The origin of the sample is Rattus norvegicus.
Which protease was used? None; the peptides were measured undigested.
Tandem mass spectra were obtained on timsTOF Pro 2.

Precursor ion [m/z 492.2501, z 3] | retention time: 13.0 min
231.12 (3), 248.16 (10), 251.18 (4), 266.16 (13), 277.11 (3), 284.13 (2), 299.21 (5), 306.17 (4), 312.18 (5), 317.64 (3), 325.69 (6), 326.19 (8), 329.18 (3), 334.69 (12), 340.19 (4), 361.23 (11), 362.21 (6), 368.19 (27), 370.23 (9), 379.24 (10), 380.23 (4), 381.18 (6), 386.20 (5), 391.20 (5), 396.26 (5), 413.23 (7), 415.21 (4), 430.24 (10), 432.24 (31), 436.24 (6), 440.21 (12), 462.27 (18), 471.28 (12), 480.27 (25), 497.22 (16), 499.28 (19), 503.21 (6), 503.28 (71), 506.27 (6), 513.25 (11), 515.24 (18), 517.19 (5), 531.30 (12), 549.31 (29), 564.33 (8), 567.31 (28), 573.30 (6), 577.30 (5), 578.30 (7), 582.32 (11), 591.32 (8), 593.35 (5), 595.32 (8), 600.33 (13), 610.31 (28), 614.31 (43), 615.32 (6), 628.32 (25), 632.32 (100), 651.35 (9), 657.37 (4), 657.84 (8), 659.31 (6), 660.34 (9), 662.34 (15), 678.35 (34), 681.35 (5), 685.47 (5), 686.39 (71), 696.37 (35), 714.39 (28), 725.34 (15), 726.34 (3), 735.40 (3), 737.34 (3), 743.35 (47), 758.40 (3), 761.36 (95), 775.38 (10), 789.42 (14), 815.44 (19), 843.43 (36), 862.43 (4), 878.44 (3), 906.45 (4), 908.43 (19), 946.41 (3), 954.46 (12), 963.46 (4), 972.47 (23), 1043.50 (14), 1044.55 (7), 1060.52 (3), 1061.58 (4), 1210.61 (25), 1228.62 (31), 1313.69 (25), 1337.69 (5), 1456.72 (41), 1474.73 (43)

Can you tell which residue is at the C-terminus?
D, that is, aspartate.

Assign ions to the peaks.
b2 at 266.16, internal-FE at 277.11, internal-KGL at 299.21, internal-EAK at 329.18, b3-H2O at 361.23, b3-NH3 at 362.21, b3 at 379.24, y7²⁺ at 381.18, internal-EAKG at 386.20, y4-NH3 at 415.21, y4 at 432.24, b4-H2O at 462.27, y5 at 503.28, b9-H2O²⁺ at 513.25, b5-H2O at 549.31, b5 at 567.31, b10-H2O²⁺ at 577.30, y6-H2O at 614.31, y6-H2O 13C at 615.32, y6 at 632.32, y12-H2O²⁺ at 660.34, b12-H2O²⁺ at 662.34, a6 at 686.39, b6-H2O at 696.37, b6 at 714.39, y7-H2O at 743.35, y7 at 761.36, a7 at 815.44, b7 at 843.43, y8 at 908.43, b8-H2O at 954.46, b8 at 972.47, b9 at 1043.50, b11-H2O at 1210.61, b11 at 1228.62, y12 at 1337.69, parent at 1474.73

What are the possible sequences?
HKITSFEEAKGLD
Posterior probability: 99%
Also possible: -

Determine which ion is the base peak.
Ion: y6. m/z: 632.32. Corresponds to the last 6 residues (EAKGLD), charge 1+.